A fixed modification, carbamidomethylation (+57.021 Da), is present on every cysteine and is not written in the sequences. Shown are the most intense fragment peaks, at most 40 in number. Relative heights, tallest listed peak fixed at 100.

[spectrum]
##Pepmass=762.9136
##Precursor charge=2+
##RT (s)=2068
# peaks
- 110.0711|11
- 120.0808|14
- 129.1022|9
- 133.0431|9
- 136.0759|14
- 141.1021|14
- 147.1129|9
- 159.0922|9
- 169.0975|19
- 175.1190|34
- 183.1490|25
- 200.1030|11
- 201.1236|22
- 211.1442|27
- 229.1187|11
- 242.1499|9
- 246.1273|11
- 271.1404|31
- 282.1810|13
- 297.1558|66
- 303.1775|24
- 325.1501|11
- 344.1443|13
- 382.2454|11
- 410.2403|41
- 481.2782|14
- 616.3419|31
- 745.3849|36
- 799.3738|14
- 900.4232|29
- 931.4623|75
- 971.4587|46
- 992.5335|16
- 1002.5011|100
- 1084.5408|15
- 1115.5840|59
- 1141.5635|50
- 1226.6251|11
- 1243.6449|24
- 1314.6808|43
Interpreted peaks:
mz,ion
175.1190,y_1
303.1775,y_2
616.3419,y_5
745.3849,y_6
931.4623,y_7
1002.5011,y_8
1115.5840,y_9
1243.6449,y_10
1314.6808,y_11
211.1442,b_2
282.1810,b_3
410.2403,b_4
1226.6251,y_10-NH3
183.1490,a_2
382.2454,a_4
141.1021,internal PA-CO
169.0975,internal PA
200.1030,internal AQ
242.1499,internal QL
297.1558,internal PAQ
481.2782,internal PAQLA
159.0922,imm. W
Best candidate: LPAQLAWEALEQR
Chance of being right: 99%
Modifications: none; Monoisotopic mass: 1523.8096 Da; Explained intensity: 67%; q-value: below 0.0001; Protein match: Protein unc-13 homolog D (UNC13D, Q70J99); Species: Homo sapiens; Neutral mass: 1523.813 Da; Stretches of unproven order: L1-P2, A9-E11

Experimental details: The sample is from Homo sapiens. Sample conditions: strain: U2OS; material: cells; genotype: TMEM55B wild type-GFP expression (adenovirus); treatment: sodium arsenite; dose: 300 µM; time: 2 h; extract: GFP pull-down, gel band, chymotrypsin digest. Which instrument and fragmentation? Orbitrap Fusion Lumos and HCD.